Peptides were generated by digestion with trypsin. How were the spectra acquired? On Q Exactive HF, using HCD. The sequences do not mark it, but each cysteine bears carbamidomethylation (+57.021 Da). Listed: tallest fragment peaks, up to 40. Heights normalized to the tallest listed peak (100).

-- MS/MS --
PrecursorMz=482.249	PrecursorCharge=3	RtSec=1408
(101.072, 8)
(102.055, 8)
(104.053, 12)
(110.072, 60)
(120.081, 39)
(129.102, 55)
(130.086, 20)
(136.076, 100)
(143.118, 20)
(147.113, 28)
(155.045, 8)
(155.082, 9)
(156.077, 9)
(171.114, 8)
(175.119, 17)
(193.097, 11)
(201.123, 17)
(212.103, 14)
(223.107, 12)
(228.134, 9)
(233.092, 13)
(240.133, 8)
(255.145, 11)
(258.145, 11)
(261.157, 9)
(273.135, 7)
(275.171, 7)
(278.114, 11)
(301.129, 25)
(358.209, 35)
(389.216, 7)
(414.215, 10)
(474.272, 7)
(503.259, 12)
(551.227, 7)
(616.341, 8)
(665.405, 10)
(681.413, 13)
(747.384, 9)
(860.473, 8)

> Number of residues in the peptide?
Number of residues: 12.

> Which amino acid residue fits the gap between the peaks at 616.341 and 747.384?
Difference 131.043, in line with methionine (M) (residue mass 131.040).

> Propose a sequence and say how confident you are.
NGIYHLMINNQK, near certain

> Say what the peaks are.
136.076  imm Y
110.072  imm H
129.102  y1-H2O+
147.113  y1+
301.129  internal YH
130.086  y1-NH3+
143.118  internal GI-CO
104.053  imm M
503.259  y4+
258.145  y2-NH3+
414.215  internal IYH
228.134  internal IN
747.384  y6+
171.114  internal GI
860.473  y7+
101.072  imm Q
155.045  b2-NH3+
616.341  y5+
389.216  y3+
273.135  internal YH-CO
275.171  y2+

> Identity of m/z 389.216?
m/z 389.216 is assigned as y3+, that is, the last 3 residues (NQK), charge 1+.

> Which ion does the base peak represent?
m/z 136.076, ion imm Y, the immonium ion of tyrosine.